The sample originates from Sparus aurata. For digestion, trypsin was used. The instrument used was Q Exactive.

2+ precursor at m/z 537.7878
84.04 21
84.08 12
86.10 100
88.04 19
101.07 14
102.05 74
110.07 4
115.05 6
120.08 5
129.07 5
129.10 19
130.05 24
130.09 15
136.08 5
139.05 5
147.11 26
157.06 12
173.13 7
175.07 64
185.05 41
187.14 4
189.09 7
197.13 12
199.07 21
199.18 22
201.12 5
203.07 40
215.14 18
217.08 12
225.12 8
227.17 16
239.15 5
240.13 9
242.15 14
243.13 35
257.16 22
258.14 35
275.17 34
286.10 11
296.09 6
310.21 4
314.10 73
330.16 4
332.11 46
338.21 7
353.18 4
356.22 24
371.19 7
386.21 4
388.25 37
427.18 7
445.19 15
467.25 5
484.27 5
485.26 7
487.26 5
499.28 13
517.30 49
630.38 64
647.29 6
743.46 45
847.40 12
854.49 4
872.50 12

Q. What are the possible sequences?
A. DSELIEIQK, almost certain, 99%

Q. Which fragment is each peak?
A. y(1) = 147.11, y(2) = 275.17, y(3) = 388.25, y(4) = 517.30, y(5) = 630.38, y(6) = 743.46, y(7) = 872.50, b(2) = 203.07, b(3) = 332.11, b(4) = 445.19, y(1)-H2O = 129.10, y(1)-NH3 = 130.09, y(2)-H2O = 257.16, y(2)-NH3 = 258.14, y(4)-H2O = 499.28, y(7)-H2O = 854.49, b(2)-H2O = 185.05, b(3)-H2O = 314.10, b(4)-H2O = 427.18, a(1) = 88.04, a(2) = 175.07, int SE-CO = 189.09, int SE-H2O = 199.07, int LI-CO = 199.18, int EL-CO = 215.14, int SE = 217.08, int EL-H2O = 225.12, int LI = 227.17, int IQ = 242.15, int EL = 243.13, int SEL = 330.16, int ELI-H2O = 338.21, int EIQ-H2O = 353.18, int ELI = 356.22, int EIQ = 371.19, int IEIQ = 484.27, int ELIE = 485.26, immonium E-H2O = 84.04, immonium K-NH3 = 84.08, immonium L/I = 86.10, immonium Q = 101.07, immonium E = 102.05

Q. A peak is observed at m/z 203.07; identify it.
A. m/z 203.07 is b(2): the first 2 residues (DS), charge 1+.

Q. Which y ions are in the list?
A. y1, y2, y3, y4, y5, y6 and y7.